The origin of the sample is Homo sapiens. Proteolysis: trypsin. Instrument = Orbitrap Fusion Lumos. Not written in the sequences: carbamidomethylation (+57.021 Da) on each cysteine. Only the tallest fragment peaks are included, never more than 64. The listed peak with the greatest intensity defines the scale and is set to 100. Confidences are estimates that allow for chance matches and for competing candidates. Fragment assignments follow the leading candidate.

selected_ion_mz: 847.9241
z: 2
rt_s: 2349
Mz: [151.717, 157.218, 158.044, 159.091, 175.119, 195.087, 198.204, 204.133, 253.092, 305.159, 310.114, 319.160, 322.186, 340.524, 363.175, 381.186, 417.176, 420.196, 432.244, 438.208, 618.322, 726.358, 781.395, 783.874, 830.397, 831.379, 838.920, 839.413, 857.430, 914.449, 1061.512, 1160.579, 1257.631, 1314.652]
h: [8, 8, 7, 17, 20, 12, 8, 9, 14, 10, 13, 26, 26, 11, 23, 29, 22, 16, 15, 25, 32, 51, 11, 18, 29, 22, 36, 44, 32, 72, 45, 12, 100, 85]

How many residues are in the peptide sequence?
Residue count: 15.

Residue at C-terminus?
R (arginine).

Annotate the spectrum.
{"y1": 175.119, "y7": 857.430, "y8": 914.449, "y9": 1061.512, "y10": 1160.579, "y11": 1257.631, "y12": 1314.652, "y13 2+": 726.358, "y14 2+": 783.874, "b3": 381.186, "b4": 438.208, "b7": 781.395, "b3-H2O": 363.175, "b4-H2O": 420.196, "parent-H2O 2+": 838.920, "parent-NH3 2+": 839.413, "int. HG": 195.087, "int. DH": 253.092, "int. DHG": 310.114}

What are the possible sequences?
KDHGPVFGPCSQLPR, very strong

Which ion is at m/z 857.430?
m/z 857.430 is y7: the last 7 residues (PCSQLPR), charge 1+.